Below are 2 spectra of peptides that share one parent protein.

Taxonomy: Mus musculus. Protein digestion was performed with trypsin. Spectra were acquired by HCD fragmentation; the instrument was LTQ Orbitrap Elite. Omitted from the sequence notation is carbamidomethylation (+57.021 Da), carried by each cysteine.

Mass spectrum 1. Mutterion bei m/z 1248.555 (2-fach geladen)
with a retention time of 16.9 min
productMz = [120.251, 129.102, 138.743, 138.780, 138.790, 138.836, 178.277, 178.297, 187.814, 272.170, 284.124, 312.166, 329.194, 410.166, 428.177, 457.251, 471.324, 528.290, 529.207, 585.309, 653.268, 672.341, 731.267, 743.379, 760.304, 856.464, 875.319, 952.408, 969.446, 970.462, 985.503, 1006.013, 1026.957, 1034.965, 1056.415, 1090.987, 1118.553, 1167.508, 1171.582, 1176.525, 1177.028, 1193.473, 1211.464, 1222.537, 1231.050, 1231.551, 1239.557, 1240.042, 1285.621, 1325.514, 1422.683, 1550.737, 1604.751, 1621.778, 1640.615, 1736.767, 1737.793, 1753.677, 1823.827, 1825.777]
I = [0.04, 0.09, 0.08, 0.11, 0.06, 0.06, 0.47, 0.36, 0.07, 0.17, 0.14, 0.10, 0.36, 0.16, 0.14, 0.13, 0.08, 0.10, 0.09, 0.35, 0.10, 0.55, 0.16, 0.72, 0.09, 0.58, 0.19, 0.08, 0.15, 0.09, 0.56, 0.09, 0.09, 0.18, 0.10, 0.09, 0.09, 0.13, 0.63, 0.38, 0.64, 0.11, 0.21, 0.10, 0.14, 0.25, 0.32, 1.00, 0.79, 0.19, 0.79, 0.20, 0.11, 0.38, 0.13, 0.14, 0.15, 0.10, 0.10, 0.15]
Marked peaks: y2 +PR (272.170); y3 +G (329.194); y4 +Q (457.251); y5 +A (528.290); y6 +G (585.309); y7 +S (672.341); y8 +A (743.379); y9 +L (856.464); y10 +E (985.503); y11 +W (1171.582); y12 +N (1285.621); y13 +H (1422.683); y14 +Q (1550.737); y15 +A (1621.778); y17 +SD (1823.827); y18++ +N (969.446); y19++ +M (1034.965); y22++ +PGE (1176.525); b5 (428.177); b9 (875.319); b12 +AQH (1211.464); b13 +N (1325.514); y3-NH3 (312.166); y15-NH3 (1604.751); y22-H2O++ (1167.508); b5-H2O (410.166); b12-H2O (1193.473); precursor-H2O++ (1239.557); precursor-NH3++ (1240.042); int. PGE (284.124); int. PGEMN (529.207); y22++ isotope (1177.028)
Leading candidate: SGPGEMNSDAQHNWELASGAQGPR
Match confidence: very high, 99%

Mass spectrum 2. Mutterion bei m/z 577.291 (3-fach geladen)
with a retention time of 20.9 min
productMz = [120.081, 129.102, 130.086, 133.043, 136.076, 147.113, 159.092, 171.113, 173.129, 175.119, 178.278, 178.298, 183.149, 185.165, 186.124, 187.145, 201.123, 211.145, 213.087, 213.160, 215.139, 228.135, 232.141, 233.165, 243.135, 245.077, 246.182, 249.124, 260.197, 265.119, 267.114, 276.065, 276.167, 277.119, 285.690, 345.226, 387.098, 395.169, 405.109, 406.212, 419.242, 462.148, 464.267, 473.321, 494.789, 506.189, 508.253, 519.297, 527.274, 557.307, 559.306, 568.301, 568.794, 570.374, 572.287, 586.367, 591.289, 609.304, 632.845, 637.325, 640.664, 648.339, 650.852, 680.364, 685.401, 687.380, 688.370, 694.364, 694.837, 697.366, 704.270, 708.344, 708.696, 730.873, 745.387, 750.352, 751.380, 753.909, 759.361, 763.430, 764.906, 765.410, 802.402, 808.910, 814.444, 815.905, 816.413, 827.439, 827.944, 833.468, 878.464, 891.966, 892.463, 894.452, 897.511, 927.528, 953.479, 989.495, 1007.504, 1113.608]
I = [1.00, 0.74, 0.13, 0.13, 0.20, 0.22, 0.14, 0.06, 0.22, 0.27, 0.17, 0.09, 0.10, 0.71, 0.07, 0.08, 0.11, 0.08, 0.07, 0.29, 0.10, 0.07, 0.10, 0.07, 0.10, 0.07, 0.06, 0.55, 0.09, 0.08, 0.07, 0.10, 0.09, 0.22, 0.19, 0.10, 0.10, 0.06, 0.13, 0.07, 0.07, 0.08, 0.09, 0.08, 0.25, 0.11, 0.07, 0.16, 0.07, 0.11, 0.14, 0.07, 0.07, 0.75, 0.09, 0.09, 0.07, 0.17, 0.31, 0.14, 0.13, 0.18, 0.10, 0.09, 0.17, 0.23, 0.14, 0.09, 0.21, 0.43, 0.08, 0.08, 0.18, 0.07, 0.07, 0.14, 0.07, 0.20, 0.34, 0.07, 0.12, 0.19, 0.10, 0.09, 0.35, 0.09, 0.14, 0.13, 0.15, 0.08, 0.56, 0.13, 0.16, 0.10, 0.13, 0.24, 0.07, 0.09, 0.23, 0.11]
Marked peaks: y1 +R (175.119); y2 +G (232.141); y3 +L (345.226); y4 +K (473.321); y5 +P (570.374); y5++ (285.690); y6 +D (685.401); y7 +E (814.444); y8 +I (927.528); y8++ (464.267); y9 +W (1113.608); y9++ (557.307); y10++ +C (637.325); y11++ +D (694.837); y12++ +E (759.361); y13++ +L (815.905); b2 +VL (213.160); y12-H2O++ (750.352); a2 (185.165); int. EDC-H2O (387.098); int. EDC (405.109); int. DCW (462.148); imm. C(cam) (133.043); imm. W (159.092); y13++ isotope (816.413)
Leading candidate: VLEDCWIEDPKLGR
Match confidence: very high, 99%

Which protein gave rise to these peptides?
PAS domain-containing serine/threonine-protein kinase (Pask, Q8CEE6).

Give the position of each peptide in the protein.
SGPGEMNSDAQHNWELASGAQGPR (413-436), VLEDCWIEDPKLGR (1095-1108).

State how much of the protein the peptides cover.
They account for 38 of the protein's 1383 residues (3%).